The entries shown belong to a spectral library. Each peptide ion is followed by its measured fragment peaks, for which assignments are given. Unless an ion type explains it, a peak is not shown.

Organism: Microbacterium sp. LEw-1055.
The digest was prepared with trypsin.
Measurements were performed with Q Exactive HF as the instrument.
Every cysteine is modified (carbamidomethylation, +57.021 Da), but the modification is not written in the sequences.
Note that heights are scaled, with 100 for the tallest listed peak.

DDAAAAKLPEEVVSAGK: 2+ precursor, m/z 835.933
* peak 129.10 100 <y1-H2O>
* peak 130.09 8 <y1-NH3>
* peak 147.11 13 <y1>
* peak 200.14 12 <internal AK>
* peak 204.13 24 <y2>
* peak 231.06 25 <b2>
* peak 258.11 8 <internal DAA>
* peak 275.17 8 <y3>
* peak 302.10 51 <b3>
* peak 362.20 40 <y4>
* peak 373.13 44 <b4>
* peak 444.17 28 <b5>
* peak 455.21 10 <internal PEEV>
* peak 461.27 9 <y5>
* peak 756.39 28 <b8>
* peak 915.48 52 <y9>
* peak 1028.56 13 <y10>
* peak 1156.66 9 <y11>
How sure: 0.99